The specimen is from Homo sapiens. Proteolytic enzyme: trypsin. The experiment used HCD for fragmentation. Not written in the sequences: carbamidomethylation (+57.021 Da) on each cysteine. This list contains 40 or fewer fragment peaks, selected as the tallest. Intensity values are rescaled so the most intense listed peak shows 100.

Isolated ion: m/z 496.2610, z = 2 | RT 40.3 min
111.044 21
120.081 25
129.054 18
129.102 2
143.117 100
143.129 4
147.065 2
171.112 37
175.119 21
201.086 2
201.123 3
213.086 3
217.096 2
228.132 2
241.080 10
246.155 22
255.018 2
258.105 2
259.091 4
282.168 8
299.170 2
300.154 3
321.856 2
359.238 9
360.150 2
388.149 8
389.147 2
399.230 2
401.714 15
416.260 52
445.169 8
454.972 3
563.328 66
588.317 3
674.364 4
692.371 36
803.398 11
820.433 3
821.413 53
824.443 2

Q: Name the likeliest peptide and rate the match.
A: AVQ(deam)EFGLAR
Probability: 99%

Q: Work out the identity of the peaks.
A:
* 120.081 = imm(F)
* 143.117 = a2
* 171.112 = b2
* 175.119 = y1
* 241.080 = internal-Q(deam)E-H2O
* 246.155 = y2
* 259.091 = internal-Q(deam)E
* 282.168 = y5^2
* 300.154 = b3
* 359.238 = y3
* 399.230 = y4-NH3
* 416.260 = y4
* 563.328 = y5
* 674.364 = y6-H2O
* 692.371 = y6
* 803.398 = y7-H2O
* 821.413 = y7